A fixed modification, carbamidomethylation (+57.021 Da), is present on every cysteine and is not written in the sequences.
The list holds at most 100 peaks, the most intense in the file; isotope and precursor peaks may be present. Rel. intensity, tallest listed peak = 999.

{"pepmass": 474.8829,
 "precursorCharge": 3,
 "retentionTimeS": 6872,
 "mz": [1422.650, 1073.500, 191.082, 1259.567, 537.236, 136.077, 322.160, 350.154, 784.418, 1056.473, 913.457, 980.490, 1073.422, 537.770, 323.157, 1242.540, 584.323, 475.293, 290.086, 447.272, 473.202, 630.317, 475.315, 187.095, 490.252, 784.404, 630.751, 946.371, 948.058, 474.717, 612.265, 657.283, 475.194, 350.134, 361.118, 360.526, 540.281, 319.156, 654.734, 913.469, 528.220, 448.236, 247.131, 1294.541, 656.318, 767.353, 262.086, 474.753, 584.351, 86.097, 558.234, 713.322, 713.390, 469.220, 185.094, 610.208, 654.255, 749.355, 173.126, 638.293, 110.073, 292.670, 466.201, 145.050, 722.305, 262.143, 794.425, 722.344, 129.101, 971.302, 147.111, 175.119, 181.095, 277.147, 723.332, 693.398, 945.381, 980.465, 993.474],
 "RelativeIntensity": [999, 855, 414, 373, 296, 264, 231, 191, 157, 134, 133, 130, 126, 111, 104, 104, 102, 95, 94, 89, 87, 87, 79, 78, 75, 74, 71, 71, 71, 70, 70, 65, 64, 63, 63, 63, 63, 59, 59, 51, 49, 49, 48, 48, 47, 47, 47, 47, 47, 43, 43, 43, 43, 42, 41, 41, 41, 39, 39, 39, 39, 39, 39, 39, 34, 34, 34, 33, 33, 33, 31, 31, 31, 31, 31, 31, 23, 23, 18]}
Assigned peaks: 110.07 [imm(H)], 129.10 [y1-H2O], 136.08 [imm(Y)], 147.11 [y1], 262.09 [int CE-CO], 290.09 [int CE], 292.67 [y5^2], 322.16 [a2], 323.16 [a2 M+1], 350.15 [b2], 361.12 [int CEA], 447.27 [y4], 448.24 [y8-H2O^2], 469.22 [precursor-NH3^3], 528.22 [y9-H2O^2], 537.24 [y9^2], 584.32 [y5], 713.39 [y6], 767.35 [y7-NH3], 784.40 [y7], 913.46 [y8], 1056.47 [y9-NH3], 1073.50 [y9], 1242.54 [y10-NH3], 1259.57 [y10], 1422.65 [precursor]
Matches: {"YWCEAEHSGRK": 0.99}
Molecular formula: C61H87N19O19S
Theoretical neutral mass: 1421.6146 Da
Mass error: +8.6 ppm
Cleavages seen: 8 of 10
Neutral mass: 1421.627 Da
Stretches of unproven order: S8-R10

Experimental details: The sample was obtained from Xenopus laevis. NanoLC-MS/MS with miniaturized spray columns on Orbitrap Fusion Lumos, TripleTOF 5600 or Q Exactive. Enzymatic digestion was performed using trypsin.